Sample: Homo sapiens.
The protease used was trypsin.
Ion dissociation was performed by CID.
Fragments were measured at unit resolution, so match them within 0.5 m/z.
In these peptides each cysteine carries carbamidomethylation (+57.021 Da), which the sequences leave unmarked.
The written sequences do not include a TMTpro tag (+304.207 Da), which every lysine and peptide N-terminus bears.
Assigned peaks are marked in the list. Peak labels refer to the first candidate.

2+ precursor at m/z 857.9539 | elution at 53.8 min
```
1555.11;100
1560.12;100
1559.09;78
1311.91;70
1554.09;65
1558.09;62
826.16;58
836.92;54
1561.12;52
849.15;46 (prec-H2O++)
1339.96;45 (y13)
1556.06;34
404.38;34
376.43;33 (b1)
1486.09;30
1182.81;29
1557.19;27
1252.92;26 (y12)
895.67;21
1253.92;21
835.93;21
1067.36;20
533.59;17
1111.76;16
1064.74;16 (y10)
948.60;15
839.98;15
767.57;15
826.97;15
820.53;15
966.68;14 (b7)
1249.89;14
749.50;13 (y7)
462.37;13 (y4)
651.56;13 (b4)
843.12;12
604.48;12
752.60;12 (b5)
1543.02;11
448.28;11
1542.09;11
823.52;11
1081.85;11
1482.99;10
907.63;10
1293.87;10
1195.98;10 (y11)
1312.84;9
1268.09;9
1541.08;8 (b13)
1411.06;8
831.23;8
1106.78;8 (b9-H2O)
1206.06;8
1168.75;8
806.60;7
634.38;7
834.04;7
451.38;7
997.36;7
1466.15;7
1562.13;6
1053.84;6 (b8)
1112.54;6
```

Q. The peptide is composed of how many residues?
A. Residue count: 14.

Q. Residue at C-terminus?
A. Arginine (R)

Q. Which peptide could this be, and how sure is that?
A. ASGMTTLSAELSSR
Conf.: 99%